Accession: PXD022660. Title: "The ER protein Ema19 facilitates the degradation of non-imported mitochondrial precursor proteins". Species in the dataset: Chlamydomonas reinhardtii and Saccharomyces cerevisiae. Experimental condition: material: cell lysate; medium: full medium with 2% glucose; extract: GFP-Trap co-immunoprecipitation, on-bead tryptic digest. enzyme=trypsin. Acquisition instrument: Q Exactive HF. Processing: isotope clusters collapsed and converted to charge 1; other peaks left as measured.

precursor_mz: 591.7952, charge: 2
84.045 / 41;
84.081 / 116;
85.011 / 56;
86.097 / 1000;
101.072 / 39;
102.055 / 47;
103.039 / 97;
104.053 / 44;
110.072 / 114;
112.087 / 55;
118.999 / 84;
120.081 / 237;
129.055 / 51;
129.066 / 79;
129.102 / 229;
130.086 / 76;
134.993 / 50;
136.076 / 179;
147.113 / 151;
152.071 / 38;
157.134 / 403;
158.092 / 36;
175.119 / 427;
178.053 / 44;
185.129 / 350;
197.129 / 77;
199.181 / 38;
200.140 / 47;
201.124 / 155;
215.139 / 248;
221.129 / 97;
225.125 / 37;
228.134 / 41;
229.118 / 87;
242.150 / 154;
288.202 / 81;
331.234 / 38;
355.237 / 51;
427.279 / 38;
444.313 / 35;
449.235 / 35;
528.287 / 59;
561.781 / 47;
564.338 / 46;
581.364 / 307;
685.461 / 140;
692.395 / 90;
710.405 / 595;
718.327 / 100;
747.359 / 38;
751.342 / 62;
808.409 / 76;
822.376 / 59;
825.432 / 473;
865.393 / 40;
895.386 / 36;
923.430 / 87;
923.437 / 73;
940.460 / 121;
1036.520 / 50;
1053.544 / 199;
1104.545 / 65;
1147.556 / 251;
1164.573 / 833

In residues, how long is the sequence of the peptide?
A total of 9 residues.

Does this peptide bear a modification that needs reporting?
None to report.

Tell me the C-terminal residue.
Arginine (R)

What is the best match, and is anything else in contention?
{"EIDDEHRIR": 0.99}

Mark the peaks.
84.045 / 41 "imm. E-H2O";
84.081 / 116 "unknown";
85.011 / 56 "unknown";
86.097 / 1000 "imm. L/I";
101.072 / 39 "unknown";
102.055 / 47 "a1";
103.039 / 97 "unknown";
104.053 / 44 "unknown";
110.072 / 114 "imm. H";
112.087 / 55 "imm. R-NH3";
118.999 / 84 "unknown";
120.081 / 237 "unknown";
129.055 / 51 "unknown";
129.066 / 79 "unknown";
129.102 / 229 "unknown";
130.086 / 76 "unknown";
134.993 / 50 "unknown";
136.076 / 179 "unknown";
147.113 / 151 "unknown";
152.071 / 38 "unknown";
157.134 / 403 "unknown";
158.092 / 36 "y1-NH3";
175.119 / 427 "y1";
178.053 / 44 "unknown";
185.129 / 350 "unknown";
197.129 / 77 "unknown";
199.181 / 38 "unknown";
200.140 / 47 "unknown";
201.124 / 155 "internal-ID-CO";
215.139 / 248 "a2";
221.129 / 97 "unknown";
225.125 / 37 "b2-H2O";
228.134 / 41 "unknown";
229.118 / 87 "internal-ID";
242.150 / 154 "unknown";
288.202 / 81 "y2";
331.234 / 38 "unknown";
355.237 / 51 "unknown";
427.279 / 38 "y3-NH3";
444.313 / 35 "unknown";
449.235 / 35 "unknown";
528.287 / 59 "unknown";
561.781 / 47 "unknown";
564.338 / 46 "y4-NH3";
581.364 / 307 "y4";
685.461 / 140 "unknown";
692.395 / 90 "y5-H2O";
710.405 / 595 "y5";
718.327 / 100 "unknown";
747.359 / 38 "unknown";
751.342 / 62 "unknown";
808.409 / 76 "y6-NH3";
822.376 / 59 "unknown";
825.432 / 473 "y6";
865.393 / 40 "unknown";
895.386 / 36 "b7";
923.430 / 87 "y7-NH3";
923.437 / 73 "unknown";
940.460 / 121 "y7";
1036.520 / 50 "y8-NH3";
1053.544 / 199 "y8";
1104.545 / 65 "unknown";
1147.556 / 251 "unknown";
1164.573 / 833 "unknown"